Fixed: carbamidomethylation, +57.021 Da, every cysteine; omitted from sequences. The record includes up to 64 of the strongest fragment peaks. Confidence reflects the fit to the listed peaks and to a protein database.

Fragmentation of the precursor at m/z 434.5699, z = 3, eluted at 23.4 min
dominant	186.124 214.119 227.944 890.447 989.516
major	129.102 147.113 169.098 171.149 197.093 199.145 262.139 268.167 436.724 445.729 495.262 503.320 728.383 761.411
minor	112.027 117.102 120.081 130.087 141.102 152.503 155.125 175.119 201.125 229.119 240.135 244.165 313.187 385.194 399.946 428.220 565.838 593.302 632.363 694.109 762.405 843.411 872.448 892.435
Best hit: VNVVEQ[+0.9840]EKIDK, very high
Mods: deamidation on Q6
Mass error: +0.3 ppm
Observed mass: 1300.688 Da
Order not fixed by the main ion series: V1-N2, K8-I9
Assigned peaks:
129.10,y1-H2O
130.09,y1-NH3
147.11,y1
171.15,int VV-CO
186.12,a2
197.09,b2-NH3
199.15,int VV
201.13,int VE-CO
214.12,b2
229.12,int VE
262.14,y2
313.19,b3
436.72,y7-H2O²⁺
445.73,y7²⁺
495.26,y8²⁺
503.32,y4
593.30,y10-NH3²⁺
632.36,y5
761.41,y6
890.45,y7
989.52,y8

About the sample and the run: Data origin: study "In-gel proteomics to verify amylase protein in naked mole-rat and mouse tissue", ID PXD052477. Species in the dataset: Mus musculus and Heterocephalus glaber. The sample: extract: in-gel tryptic digest. The proteins were cleaved with trypsin. The mass spectrometer used was Orbitrap Exploris 480, with HCD as the fragmentation method.